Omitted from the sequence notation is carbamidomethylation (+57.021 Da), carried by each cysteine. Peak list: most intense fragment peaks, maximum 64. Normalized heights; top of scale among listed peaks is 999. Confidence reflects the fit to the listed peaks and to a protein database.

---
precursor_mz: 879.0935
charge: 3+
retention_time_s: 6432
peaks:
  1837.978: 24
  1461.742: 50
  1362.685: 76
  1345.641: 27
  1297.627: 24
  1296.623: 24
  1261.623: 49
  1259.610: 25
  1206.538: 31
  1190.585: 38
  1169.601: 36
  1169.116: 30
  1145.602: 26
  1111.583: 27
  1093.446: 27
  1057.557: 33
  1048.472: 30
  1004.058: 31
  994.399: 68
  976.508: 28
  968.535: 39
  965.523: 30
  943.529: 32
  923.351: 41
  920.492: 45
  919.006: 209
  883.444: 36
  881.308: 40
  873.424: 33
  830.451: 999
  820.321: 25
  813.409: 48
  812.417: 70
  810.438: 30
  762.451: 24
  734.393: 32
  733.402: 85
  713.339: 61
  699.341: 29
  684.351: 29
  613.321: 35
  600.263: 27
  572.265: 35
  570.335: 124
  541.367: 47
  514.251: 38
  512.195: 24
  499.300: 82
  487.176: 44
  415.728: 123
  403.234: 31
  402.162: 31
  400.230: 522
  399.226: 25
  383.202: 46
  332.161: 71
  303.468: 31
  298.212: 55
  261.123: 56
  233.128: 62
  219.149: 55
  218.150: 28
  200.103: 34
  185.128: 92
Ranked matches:
#1 AQDGDILVAGGM[Oxidation]ESMSNIPYAVPAGR, moderate, 80%
#2 AQDGDILVAGGMESM[Oxidation]SNIPYAVPAGR, very low, 5%
Source protein: acetyl-CoA C-acetyltransferase (BATR1942_10390, A0ABM5LYN8)
Explained peaks (first sequence): b2 = 200.103, int. PY-CO = 233.128, int. PY = 261.123, int. PYA = 332.161, y4-NH3 = 383.202, int. GDIL = 399.226, y4 = 400.230, y8^2 = 415.728, b5 = 487.176, y5 = 499.300, y6 = 570.335, a6 = 572.265, b6 = 600.263, b7 = 713.339, y7 = 733.402, b8 = 812.417, y8 = 830.451, parent-NH3^3 = 873.424, b9 = 883.444, y9 = 943.529, y13-NH3 = 1345.641, y13 = 1362.685

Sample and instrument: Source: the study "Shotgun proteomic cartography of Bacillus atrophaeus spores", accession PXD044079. Species sampled: Bacillus atrophaeus ATCC 9372. Protease used: trypsin. Data were collected on Q Exactive HF.